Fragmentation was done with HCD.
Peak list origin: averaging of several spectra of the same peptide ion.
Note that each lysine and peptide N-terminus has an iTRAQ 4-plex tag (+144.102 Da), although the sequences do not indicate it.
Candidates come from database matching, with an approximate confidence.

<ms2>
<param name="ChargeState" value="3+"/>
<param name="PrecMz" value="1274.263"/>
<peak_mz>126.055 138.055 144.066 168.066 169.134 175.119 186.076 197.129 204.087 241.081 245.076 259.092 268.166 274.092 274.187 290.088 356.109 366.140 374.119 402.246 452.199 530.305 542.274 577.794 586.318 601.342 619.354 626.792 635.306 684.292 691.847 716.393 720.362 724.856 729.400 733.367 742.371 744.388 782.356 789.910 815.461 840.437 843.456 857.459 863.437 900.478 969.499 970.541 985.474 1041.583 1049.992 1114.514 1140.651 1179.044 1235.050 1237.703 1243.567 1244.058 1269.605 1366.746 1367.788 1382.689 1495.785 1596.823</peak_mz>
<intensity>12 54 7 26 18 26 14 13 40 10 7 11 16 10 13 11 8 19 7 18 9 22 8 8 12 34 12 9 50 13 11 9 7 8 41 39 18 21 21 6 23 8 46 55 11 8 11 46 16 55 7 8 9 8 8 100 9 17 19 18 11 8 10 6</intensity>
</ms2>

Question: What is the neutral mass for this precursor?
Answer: By the relation M = (m/z − 1.00728) × 3, M is 3819.767 Da.

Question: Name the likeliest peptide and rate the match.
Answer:
* RGNNSAVGS[+79.9663]NADLTIEEDEEEEPVALQQAQQVR | 99%

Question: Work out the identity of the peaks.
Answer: 1237.70 y(11), 1041.58 y(9), 857.46 y(7), 635.31 b(12)-H3PO4^2, 843.46 b(7), 970.54 y(8), 729.40 y(6), 601.34 y(5), 175.12 y(1), 815.46 a(7), 530.31 y(4), 744.39 b(6), 782.36 b(14)-H2O^2, 1269.61 b(12)-H3PO4, 1366.75 y(12), 402.25 y(3), 169.13 int(PV-CO), 742.37 b(14)-H3PO4^2, 1244.06 b(22)-H3PO4^2 M+1, 985.47 b(18)-H3PO4^2, 268.17 int(PVA), 684.29 b(12)^2, 197.13 int(PV), 274.19 y(2), 586.32 b(4), 619.35 y(11)^2, 863.44 b(16)-H3PO4^2, 969.50 b(9)-H3PO4, 259.09 int(EE), 691.85 b(13)-H3PO4^2, 1495.79 y(13), 241.08 int(EE-H2O), 1243.57 b(22)-H3PO4^2, 716.39 a(6), 1140.65 y(10), 840.44 y(7)-NH3, 1114.51 b(20)-H3PO4^2, 356.11 int(EED-H2O), 1382.69 b(13)-H3PO4, 1179.04 b(21)-H3PO4^2, 900.48 b(8), 577.79 b(11)-H3PO4^2, 542.27 b(10)-H3PO4^2, 245.08 int(ED), 374.12 int(EED), 1049.99 b(19)-H3PO4^2, 1596.82 b(15)-H3PO4